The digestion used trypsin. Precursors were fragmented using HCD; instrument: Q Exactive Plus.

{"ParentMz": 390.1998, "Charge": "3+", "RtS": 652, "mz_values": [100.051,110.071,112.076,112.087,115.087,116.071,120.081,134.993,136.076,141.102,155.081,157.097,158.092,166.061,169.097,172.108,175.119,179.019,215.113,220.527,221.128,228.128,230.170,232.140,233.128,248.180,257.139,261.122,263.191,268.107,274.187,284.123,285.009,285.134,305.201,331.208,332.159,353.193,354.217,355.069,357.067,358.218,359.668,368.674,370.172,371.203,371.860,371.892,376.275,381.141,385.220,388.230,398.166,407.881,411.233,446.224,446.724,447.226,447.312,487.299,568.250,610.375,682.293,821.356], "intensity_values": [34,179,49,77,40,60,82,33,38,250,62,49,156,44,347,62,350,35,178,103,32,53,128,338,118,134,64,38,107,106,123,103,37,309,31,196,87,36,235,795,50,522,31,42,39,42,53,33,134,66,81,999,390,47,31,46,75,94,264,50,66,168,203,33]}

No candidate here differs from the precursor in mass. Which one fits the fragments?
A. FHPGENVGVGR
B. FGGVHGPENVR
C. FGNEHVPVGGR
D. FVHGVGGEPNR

Candidate A, FHPGENVGVGR. Matched b and y ions stand at 8 for A, 3 for B, 3 for C and 1 for D.

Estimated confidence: near certain, 99%
Identified fragments:
- y_1, 175.119
- y_2, 232.140
- y_3, 331.208
- y_4, 388.230
- y_5, 487.299
- b_2, 285.134
- b_5, 568.250
- b_6, 682.293
- y_1-NH3, 158.092
- y_2-NH3, 215.113
- y_4-NH3, 371.203
- b_8-NH3, 821.356
- a_2, 257.139
- internal PGE, 284.123
- internal PGEN, 398.166
- H immonium, 110.071
- R-NH3 immonium, 112.087
- F immonium, 120.081